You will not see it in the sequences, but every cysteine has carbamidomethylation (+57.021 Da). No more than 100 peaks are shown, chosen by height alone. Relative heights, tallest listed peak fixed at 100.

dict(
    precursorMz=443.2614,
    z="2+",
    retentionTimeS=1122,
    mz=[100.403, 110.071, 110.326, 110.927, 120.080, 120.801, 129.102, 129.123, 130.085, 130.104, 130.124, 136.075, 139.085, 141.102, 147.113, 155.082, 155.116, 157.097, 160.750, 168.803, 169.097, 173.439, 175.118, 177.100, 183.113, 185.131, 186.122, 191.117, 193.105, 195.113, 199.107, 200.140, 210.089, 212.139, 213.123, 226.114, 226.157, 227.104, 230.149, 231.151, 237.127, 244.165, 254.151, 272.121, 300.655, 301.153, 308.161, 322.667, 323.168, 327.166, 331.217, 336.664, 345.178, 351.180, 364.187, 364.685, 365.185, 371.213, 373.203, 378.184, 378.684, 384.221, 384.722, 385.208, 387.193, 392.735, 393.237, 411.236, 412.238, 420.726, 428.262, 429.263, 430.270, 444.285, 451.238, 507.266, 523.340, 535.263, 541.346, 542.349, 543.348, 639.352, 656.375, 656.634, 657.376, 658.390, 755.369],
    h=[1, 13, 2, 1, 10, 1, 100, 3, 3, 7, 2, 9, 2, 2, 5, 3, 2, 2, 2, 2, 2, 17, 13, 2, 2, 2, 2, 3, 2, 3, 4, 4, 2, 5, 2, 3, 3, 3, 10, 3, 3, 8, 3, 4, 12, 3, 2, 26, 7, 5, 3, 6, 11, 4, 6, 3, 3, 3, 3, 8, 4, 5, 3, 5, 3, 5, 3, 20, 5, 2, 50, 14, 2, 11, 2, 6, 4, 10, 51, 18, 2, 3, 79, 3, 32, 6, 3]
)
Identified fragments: 175.12 y1 +R, 428.26 y4 +PGV, 541.35 y5 +L, 656.38 y6 +D, 392.74 y7++ +K, 230.15 b2 +TK, 345.18 b3 +D, 411.24 y4-NH3, 639.35 y6-NH3, 384.22 y7-NH3++, 212.14 b2-H2O, 213.12 b2-NH3, 327.17 b3-H2O, 129.10 int(GV-CO), 155.08 int(PG), 157.10 int(GV), 254.15 int(PGV), 130.10 int(GV-CO) isotope, 231.15 b2 isotope, 384.72 y7-NH3++ isotope, 393.24 y7++ isotope, 412.24 y4-NH3 isotope, 429.26 y4 isotope, 430.27 y4 2nd isotope, 542.35 y5 isotope, 543.35 y5 2nd isotope, 657.38 y6 isotope
Match: TKDLPGVR, probability 98%
Mods: none
Calculated monoisotopic mass: 884.5080 Da
Precursor mass error: +0.3 ppm
Intensity explained: 63%
Bonds covered: 5 of 7
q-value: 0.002
Taxon: Fusobacterium nucleatum
Residues the ladder does not order: P5-V7

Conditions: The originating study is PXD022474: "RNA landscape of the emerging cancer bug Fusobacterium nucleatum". Taxon: Fusobacterium nucleatum subsp. nucleatum ATCC 23726. Proteins were digested with trypsin. The mass spectrometer used was Orbitrap Fusion, with HCD as the fragmentation method.